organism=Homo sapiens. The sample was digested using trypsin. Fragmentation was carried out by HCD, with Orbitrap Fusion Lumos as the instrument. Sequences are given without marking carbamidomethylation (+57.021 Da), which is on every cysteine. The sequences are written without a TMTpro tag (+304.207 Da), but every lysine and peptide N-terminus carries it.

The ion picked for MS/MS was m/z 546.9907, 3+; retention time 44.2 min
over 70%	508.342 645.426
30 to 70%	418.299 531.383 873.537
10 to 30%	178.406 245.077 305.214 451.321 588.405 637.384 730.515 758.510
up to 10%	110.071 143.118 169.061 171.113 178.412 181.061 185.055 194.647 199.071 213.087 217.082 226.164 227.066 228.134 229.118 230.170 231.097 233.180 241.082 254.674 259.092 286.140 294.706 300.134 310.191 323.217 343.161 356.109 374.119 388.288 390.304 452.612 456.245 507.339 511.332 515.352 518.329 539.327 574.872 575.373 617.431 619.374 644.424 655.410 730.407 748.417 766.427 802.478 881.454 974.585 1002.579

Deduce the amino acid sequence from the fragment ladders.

The neutral mass calculated from the precursor m/z 546.9907 and charge 3+ is 1637.950 Da.

y-ion ladder, read starting at the C-terminus, from H2O plus a proton (19.018):
y1 451.321: +432.303 = K(+304.21)
y2 508.342: +57.021 = G
y3 637.384: +129.042 = E
y4 766.427: +129.043 = E
y5 881.454: +115.027 = D
Step from the final y ion to the whole peptide (MH+): 757.50 = a gap, not read here

b series from the N-terminal end, starting value H+ (1.007):
b1 418.299: +417.292 = L/I with the terminal +304.21
b2 531.383: +113.084 = L/I
b3 588.405: +57.022 = G
b4 645.426: +57.021 = G
b5 758.510: +113.084 = L/I
b6 873.537: +115.027 = D
b7 1002.579: +129.042 = E
Last b -> MH+ - H2O (whole peptide): 618.37 = a gap that fits K(+304.21) + W (order open)

The spectrum is assigned to IIGGLDEEGK, calculated mass 1637.949 Da. The mass differences alone cannot distinguish L from I.

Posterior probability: 0.99
Identified fragments: [(451.321, "y1"), (226.164, "y1 2+"), (508.342, "y2"), (254.674, "y2 2+"), (637.384, "y3"), (766.427, "y4"), (881.454, "y5"), (418.299, "b1"), (531.383, "b2"), (588.405, "b3"), (645.426, "b4"), (758.510, "b5"), (873.537, "b6"), (1002.579, "b7"), (619.374, "y3-H2O"), (310.191, "y3-H2O 2+"), (748.417, "y4-H2O"), (390.304, "a1"), (617.431, "a4"), (730.515, "a5"), (974.585, "a7"), (143.118, "IG-CO internal"), (171.113, "IG internal"), (217.082, "DE-CO internal"), (227.066, "DE-H2O internal"), (228.134, "IGG internal"), (229.118, "LD internal"), (231.097, "EE-CO internal"), (241.082, "EE-H2O internal"), (245.077, "DE internal"), (259.092, "EE internal"), (286.140, "GLD internal"), (343.161, "GGLD internal"), (356.109, "DEE-H2O internal"), (374.119, "DEE internal"), (305.214, "cleaved tag")]